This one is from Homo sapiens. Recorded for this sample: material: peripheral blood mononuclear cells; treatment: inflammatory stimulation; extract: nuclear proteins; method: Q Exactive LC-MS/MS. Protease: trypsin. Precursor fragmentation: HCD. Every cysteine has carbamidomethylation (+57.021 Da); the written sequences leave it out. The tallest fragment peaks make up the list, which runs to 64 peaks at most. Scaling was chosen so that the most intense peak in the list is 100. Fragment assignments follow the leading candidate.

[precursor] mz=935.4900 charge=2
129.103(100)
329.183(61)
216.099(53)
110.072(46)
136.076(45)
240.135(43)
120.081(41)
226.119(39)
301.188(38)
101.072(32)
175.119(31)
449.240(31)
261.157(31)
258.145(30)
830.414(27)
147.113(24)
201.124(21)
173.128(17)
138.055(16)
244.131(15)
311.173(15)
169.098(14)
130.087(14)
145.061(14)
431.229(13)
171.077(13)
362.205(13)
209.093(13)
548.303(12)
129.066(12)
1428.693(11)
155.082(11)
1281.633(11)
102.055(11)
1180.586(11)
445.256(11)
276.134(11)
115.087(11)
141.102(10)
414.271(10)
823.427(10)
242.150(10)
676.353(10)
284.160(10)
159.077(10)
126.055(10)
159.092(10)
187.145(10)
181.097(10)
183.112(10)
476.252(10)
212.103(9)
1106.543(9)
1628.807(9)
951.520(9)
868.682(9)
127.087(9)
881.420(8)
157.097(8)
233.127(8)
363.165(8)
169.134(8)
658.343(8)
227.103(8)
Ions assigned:
y1 +K	147.113
y2 +N	261.157
y3 +T	362.205
y4 +S	449.240
y5 +V	548.303
y6 +Q	676.353
y7 +F	823.427
y8 +K	951.520
y10 +ND	1180.586
y11 +T	1281.633
y12 +F	1428.693
b2 +IS	201.124
b3 +G	258.145
b4 +A	329.183
y1-H2O	129.103
y1-NH3	130.087
y2-NH3	244.131
y4-H2O	431.229
y6-H2O	658.343
b2-H2O	183.112
b3-H2O	240.135
b4-H2O	311.173
a2	173.128
a4	301.188
int. SGA	216.099
int. GAL	242.150
int. FTN	363.165
int. LFTN	476.252
imm. Q	101.072
imm. F	120.081
Possible identities:
1) ISGALFTNDKFQVSTNK (confidence 99%)
Molecular formula: C83H132N22O27
Theoretical neutral mass: 1868.9632 Da
Explained intensity: 59%
Organism: Homo sapiens
Neutral mass: 1868.965 Da
Stretches of unproven order: I1-S2, N8-D9